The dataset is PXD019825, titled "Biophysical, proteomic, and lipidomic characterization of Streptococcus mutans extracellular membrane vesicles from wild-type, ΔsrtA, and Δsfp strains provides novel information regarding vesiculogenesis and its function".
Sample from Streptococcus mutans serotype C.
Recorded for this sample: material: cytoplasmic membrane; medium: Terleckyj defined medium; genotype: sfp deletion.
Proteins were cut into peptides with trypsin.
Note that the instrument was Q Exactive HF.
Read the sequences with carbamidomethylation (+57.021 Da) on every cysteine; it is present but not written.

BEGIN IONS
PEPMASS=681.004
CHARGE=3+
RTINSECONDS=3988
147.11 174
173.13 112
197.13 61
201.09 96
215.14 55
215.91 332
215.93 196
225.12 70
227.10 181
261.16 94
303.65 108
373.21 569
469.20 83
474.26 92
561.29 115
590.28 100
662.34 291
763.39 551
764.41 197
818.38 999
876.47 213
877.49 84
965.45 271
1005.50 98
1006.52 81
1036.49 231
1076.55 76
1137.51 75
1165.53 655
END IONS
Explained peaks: 147.11 is y1+; 373.21 is y3+; 474.26 is y4+; 561.29 is y5+; 662.34 is y6+; 763.39 is y7+; 876.47 is y8+; 1005.50 is y9+; 1076.55 is y10+; 590.28 is b5+; 818.38 is b7+; 965.45 is b8+; 1036.49 is b9+; 1165.53 is b10+; 197.13 is int. IT-H2O; 201.09 is int. AE; 215.14 is int. IT; 227.10 is int. PE
Candidates:
1. RNMTSLDFAEITTSTPEK, 0.99
Modifications: none
Bonds covered: 11 of 17
Source protein: Large ribosomal subunit protein uL2 (rplB, A0AAX1K108)
Position in protein: 14-31
Order not fixed by the main ion series: R1-S5, L6-D7, P16-E17